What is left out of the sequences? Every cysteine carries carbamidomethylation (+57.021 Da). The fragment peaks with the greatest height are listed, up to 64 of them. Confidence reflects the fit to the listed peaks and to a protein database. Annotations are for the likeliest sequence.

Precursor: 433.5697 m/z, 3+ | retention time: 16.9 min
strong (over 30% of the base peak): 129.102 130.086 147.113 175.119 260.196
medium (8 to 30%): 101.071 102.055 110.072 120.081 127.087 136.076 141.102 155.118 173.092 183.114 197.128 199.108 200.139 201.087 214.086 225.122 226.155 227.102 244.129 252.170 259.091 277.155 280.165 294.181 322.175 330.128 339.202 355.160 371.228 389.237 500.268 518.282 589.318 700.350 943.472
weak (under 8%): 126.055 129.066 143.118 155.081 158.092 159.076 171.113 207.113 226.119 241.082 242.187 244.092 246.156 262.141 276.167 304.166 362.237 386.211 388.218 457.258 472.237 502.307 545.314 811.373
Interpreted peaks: 147.113 is y1 +K; 260.196 is y2 +L; 389.237 is y3 +E; 518.282 is y4 +E; 589.318 is y5 +A; 943.472 is y8 +PEQ; 472.237 is y8(2+); 129.102 is y1-H2O; 130.086 is y1-NH3; 242.187 is y2-H2O; 371.228 is y3-H2O; 500.268 is y4-H2O; 700.350 is y6-NH3; 339.202 is b3-NH3; 200.139 is a2; 330.128 is int(AEE); 355.160 is int(PEQ); 101.071 is Q immonium; 102.055 is E immonium
Proposed sequence: NLKPEQAEELK
Assignment confidence: very high
Formula: C56H95N15O20; Monoisotopic mass: 1297.6878 Da; Precursor mass error: -0.4 ppm; Intensity explained: 49%; Bonds covered: 6 of 10; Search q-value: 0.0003; Organism: Phaeodactylum tricornutum; Residues the ladder does not order: N1-K3, P4-Q6

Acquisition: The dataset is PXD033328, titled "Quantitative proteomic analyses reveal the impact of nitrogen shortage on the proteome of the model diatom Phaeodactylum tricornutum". The sample analysed here came from Phaeodactylum tricornutum. Experimental condition: strain: Pt1 CCMP2561; material: cells; time: 7 days. The proteins had been digested by trypsin. Fragmentation was carried out by HCD, with Q Exactive HF as the instrument.